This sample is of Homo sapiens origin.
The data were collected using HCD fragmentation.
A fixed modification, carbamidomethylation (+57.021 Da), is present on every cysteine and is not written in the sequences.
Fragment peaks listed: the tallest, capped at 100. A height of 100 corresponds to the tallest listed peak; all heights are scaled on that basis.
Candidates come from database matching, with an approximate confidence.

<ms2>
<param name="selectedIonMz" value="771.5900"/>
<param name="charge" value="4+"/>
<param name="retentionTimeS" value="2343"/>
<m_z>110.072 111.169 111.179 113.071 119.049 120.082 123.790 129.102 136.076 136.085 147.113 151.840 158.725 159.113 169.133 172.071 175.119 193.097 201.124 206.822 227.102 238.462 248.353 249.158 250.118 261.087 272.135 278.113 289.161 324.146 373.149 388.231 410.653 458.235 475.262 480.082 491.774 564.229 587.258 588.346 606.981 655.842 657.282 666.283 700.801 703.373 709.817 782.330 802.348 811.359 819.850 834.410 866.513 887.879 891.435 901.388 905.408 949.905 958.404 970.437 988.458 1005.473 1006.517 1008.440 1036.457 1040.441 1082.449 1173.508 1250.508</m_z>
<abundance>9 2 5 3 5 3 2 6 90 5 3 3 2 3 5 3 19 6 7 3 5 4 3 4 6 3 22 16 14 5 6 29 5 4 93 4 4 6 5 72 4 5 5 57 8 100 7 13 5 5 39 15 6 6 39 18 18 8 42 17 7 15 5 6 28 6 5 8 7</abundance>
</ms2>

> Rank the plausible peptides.
1. SGSYRDPAAMHTGSYGYNYNGMDLSVNR: confident, 99%

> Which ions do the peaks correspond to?
110.072 -> immonium H; 136.076 -> immonium Y; 172.071 -> int. NG; 175.119 -> y_1+; 201.124 -> int. LS; 250.118 -> int. YN-CO; 272.135 -> y_2-NH3+; 278.113 -> int. YN; 289.161 -> y_2+; 388.231 -> y_3+; 458.235 -> y_4-NH3+; 475.262 -> y_4+; 587.258 -> b_11++; 588.346 -> y_5+; 657.282 -> b_13-H2O++; 666.283 -> b_6+; 700.801 -> b_14-H2O++; 703.373 -> y_6+; 782.330 -> b_15-H2O++; 819.850 -> b_16++; 834.410 -> y_7+; 891.435 -> y_8+; 901.388 -> b_17++; 905.408 -> b_9+; 958.404 -> b_18++; 988.458 -> y_9-NH3+; 1005.473 -> y_9+; 1036.457 -> b_10+; 1173.508 -> b_11+